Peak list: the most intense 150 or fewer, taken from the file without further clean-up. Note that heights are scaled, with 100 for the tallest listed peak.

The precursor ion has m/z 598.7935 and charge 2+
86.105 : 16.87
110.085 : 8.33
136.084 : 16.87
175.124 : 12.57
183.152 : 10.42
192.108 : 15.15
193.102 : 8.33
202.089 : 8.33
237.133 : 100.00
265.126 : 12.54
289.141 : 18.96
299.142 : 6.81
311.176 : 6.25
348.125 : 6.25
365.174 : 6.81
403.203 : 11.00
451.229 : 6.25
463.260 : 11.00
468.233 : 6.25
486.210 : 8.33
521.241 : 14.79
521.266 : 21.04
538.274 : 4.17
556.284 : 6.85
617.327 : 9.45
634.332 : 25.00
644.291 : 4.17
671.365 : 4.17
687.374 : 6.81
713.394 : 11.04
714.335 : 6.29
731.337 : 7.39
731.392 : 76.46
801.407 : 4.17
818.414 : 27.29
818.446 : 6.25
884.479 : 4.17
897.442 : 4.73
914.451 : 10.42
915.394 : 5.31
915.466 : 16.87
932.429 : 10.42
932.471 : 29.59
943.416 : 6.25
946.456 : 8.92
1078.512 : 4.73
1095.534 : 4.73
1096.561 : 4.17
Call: TYNSPLGGTMR (high, 99%)
Modified residues: none
Molecular formula: C50H81N15O17S
Precursor mass error: +5.8 ppm
Intensity explained: 31%
Cleavages seen: 6 of 10
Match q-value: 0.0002
Species: Helicobacter pylori
Residues whose order the peaks leave open: G7-R11
Peak assignments: 521.241 y5, 634.332 y6, 731.392 y7, 818.414 y8, 932.471 y9, 1095.534 y10, 801.407 y8-17, 914.451 y9-18, 1078.512 y10-17

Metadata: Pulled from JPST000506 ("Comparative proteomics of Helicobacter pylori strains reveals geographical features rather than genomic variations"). Sample conditions: organism: Helicobacter pylori. The protein sample was treated with trypsin for digestion.